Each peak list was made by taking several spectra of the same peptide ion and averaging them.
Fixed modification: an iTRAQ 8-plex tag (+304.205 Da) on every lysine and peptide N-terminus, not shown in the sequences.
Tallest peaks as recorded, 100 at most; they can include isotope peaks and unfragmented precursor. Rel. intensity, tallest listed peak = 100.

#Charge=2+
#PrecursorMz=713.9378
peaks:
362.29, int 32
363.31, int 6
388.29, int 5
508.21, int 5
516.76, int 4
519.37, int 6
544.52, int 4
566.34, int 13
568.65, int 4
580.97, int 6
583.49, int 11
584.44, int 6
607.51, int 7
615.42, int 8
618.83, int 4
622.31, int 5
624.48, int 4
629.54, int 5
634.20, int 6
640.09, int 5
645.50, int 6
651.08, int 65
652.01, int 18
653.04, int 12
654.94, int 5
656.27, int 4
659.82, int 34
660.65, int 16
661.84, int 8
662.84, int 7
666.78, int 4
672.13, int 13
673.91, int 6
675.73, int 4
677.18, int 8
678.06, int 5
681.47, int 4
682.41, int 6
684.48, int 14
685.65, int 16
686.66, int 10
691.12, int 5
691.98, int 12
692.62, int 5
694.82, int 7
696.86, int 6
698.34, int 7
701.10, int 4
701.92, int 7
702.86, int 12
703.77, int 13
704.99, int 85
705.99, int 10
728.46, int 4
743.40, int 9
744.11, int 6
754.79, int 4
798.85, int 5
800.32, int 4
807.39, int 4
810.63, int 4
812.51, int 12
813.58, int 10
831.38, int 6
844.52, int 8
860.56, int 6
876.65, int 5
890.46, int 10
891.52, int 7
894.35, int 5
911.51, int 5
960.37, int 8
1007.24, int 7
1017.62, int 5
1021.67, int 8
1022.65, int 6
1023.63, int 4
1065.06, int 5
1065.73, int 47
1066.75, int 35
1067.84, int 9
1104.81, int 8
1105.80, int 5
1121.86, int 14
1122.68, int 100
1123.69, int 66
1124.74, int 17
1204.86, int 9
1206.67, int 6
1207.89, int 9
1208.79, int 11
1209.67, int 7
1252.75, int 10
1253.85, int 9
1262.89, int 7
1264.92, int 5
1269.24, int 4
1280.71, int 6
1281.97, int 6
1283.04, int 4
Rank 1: GPGVQTPVIVR
Estimated probability: 0.98
Modifications: only the fixed ones
Elemental formula: C57[13C]7H111N18[15N]O17
Backbone bonds with an ion: 5 of 10
Source protein: Catalase-1 (CAT1, Q96528)
Location: 92-102
Organism: Arabidopsis thaliana
Residues the ladder does not order: P2-V4, P7-V10
Marked peaks: 583.49 -> y5; 684.48 -> y6; 812.51 -> y7; 1065.73 -> y10; 362.29 -> b1; 615.42 -> b4; 743.40 -> b5; 844.52 -> b6; 1252.75 -> b10; 566.34 -> y5-NH3; 704.99 -> parent-H2O^2; 363.31 -> b1 M+1; 584.44 -> y5 M+1; 1066.75 -> y10 M+1; 1253.85 -> b10 M+1

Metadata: Derived from Arabidopsis thaliana. Fragmentation technique: CID. Fragment m/z values are accurate only to about 0.5.